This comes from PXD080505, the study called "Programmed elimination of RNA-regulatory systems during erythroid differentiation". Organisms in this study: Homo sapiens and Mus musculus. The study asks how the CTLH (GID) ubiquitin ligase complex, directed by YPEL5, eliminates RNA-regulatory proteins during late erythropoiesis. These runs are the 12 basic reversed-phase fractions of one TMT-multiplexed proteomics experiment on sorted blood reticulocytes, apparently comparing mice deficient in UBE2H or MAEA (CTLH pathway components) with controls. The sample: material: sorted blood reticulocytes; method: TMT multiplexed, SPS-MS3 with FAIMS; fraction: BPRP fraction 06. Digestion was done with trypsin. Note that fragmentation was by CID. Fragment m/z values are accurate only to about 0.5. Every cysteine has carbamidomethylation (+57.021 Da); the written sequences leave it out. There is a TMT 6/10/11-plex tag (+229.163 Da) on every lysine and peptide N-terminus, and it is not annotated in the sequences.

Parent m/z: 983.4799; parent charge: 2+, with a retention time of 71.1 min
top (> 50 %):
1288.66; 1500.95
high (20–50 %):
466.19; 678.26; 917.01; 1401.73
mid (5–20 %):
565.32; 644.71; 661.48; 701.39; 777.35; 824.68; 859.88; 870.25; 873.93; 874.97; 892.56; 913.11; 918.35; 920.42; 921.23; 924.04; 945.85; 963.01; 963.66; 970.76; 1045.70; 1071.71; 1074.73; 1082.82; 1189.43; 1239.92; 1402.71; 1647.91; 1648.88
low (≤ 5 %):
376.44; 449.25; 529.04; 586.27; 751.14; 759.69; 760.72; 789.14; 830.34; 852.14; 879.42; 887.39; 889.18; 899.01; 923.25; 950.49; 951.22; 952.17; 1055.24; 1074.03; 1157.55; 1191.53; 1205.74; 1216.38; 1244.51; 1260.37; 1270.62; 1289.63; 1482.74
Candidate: LEGTEDLSDVLVM(ox)QGD (prob. 99%)
Formula: C79[13C]4H137N18[15N]O33S
Monoisotopic mass: 1964.9451 Da
Protein: Condensin complex subunit 2 (Ncaph, Q8C156)
Protein positions: 716-731
Fragment ions: 449.25 = y(4)-NH3+ | 466.19 = y(4)+ | 565.32 = y(5)+ | 678.26 = y(6)+ | 777.35 = y(7)+ | 892.56 = y(8)+ | 1074.73 = b(8)+ | 1270.62 = b(10)-H2O+ | 1288.66 = b(10)+ | 1289.63 = b(10)+ isotope | 1401.73 = b(11)+ | 1402.71 = b(11)+ isotope | 1482.74 = b(12)-H2O+ | 1500.95 = b(12)+ | 1647.91 = b(13)+ | 1648.88 = b(13)+ isotope